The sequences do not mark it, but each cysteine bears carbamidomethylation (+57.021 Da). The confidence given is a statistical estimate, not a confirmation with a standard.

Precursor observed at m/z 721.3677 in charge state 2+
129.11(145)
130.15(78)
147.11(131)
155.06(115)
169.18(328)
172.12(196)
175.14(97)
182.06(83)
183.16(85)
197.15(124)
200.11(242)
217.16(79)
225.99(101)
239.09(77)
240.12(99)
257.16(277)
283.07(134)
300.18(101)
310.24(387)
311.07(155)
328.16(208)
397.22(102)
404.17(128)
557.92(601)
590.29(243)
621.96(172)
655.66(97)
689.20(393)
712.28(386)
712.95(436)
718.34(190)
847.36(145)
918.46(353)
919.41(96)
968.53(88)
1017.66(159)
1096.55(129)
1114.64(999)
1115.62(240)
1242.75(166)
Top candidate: QAGAPVAEKGEAGEK, probability 0.99
Mass error: -0.0 ppm; Protein match: Transcription termination factor Rho (rho, I7G6F1); Species: Mycolicibacterium smegmatis; Order taken from the database: Q1-A2, G10-E11, A12-E14
Ion assignments: y1-H2O 129.11, y1 147.11, a2 172.12, b2-H2O 182.06, b2-NH3 183.16, b2 200.11, b3-H2O 239.09, b3-NH3 240.12, b3 257.16, a4 300.18, b4-H2O 310.24, b4 328.16, a5 397.22, y4 404.17, y11(2+) 557.92, y6 590.29, y13(2+) 621.96, precursor-H2O(2+) 712.28, y7 718.34, y8 847.36, y9 918.46, y9 M+1 919.41, y10 1017.66, y11-H2O 1096.55, y11 1114.64, y11 M+1 1115.62, y13 1242.75

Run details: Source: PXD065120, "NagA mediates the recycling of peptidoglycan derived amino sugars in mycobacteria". Organism of origin: Mycolicibacterium smegmatis. Sample conditions: material: whole cells; medium: Middlebrook 7H9; time: mid-exponential phase (OD600 0.8); genotype: wild type. For digestion, trypsin was used. MS/MS acquired on Orbitrap Fusion. Fragment tolerance: 0.5 m/z.